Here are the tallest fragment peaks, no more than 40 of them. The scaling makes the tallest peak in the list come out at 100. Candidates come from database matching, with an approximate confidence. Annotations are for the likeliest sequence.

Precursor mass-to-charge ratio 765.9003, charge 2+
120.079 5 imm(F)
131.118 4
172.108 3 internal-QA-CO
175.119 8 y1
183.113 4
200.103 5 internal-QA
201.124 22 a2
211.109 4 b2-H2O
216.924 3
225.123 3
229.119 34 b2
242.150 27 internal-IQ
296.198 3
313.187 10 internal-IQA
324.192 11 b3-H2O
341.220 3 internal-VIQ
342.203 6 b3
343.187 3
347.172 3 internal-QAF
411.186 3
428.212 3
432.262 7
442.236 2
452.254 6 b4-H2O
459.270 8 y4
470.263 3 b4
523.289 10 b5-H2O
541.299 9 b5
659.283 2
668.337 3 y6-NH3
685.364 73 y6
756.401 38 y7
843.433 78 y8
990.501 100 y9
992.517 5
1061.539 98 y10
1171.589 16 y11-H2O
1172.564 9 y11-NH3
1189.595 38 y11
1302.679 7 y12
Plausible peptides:
* EVIQAFSAPENAVR [99%]
Mass error: +1.5 ppm
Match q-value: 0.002

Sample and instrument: This one is from Homo sapiens. Experimental condition: extract: MHC class I immunoprecipitated peptides. The experiment did not involve protease digestion of the sample. Recorded on orbitrap.